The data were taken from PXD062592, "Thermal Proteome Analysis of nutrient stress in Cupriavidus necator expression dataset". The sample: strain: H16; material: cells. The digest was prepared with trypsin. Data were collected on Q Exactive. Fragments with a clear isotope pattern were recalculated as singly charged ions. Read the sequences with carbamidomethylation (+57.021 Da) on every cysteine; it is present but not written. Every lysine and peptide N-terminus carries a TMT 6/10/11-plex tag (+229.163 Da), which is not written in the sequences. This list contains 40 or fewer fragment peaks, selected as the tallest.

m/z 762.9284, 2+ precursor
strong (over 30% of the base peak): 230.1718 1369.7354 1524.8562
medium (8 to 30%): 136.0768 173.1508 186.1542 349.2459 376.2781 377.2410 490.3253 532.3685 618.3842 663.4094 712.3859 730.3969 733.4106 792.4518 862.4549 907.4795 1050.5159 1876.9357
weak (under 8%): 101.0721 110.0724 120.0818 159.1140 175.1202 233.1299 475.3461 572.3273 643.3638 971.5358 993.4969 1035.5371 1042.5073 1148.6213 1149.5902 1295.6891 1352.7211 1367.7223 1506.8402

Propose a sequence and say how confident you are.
{"FLQDEMGVK": "99%"}

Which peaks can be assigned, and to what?
376.2781: y1, 475.3461: y2, 532.3685: y3, 663.4094: y4, 792.4518: y5, 907.4795: y6, 1035.5371: y7, 1148.6213: y8, 377.2410: b1, 490.3253: b2, 618.3842: b3, 733.4106: b4, 862.4549: b5, 993.4969: b6, 1050.5159: b7, 1149.5902: b8, 349.2459: a1, 1524.8562: parent, 101.0721: immonium Q, 120.0818: immonium F, 230.1718: cleaved tag

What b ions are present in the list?
b1, b2, b3, b4, b5, b6, b7 and b8.

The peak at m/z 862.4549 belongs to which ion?
The signal at m/z 862.4549 corresponds to b5, namely the first 5 residues (FLQDE), charge 1+.

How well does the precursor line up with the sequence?
Compared with the calculated m/z (762.9284), the error amounts to -0.1 ppm.

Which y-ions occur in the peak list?
y1, y2, y3, y4, y5, y6, y7 and y8.